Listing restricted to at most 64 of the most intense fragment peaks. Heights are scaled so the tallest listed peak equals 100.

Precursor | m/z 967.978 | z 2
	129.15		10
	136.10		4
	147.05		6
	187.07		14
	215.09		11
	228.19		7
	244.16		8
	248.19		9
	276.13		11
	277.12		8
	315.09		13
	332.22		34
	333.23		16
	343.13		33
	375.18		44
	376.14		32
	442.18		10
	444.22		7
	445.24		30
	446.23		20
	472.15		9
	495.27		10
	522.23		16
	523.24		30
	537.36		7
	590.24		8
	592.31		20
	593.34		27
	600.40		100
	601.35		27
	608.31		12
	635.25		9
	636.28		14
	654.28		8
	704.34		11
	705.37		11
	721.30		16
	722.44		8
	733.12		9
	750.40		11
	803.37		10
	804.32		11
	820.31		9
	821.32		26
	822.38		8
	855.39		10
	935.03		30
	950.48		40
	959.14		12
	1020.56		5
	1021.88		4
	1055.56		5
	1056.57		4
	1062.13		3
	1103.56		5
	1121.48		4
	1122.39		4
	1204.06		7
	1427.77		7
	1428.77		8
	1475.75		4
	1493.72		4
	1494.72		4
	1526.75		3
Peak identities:
147.05  y1 +K
444.22  y4 +PLS
600.40  y5 +R
1020.56  y9
1121.48  y10 +T
1493.72  y14
215.09  b2 +DV
343.13  b3 +Q
442.18  b4 +V
129.15  y1-18
1103.56  y10-18
1475.75  y14-18
187.07  a2
315.09  a3
959.14  precursor-18(2+)
601.35  y5+i
1494.72  y14+i
First choice: DVQVGDTVTVGEC(+31.99)RPLSK - 35%
Measured neutral mass: 1933.941 Da

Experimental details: Origin (species): Xenopus laevis. Recorded for this sample: material: egg extract; extract: biotinylated H3.3 N-terminal tail peptide pull-down, streptavidin beads. The digesting enzyme was trypsin. Instrument used: Orbitrap Fusion. Fragmentation used: HCD. Fragment tolerance: 0.5 m/z.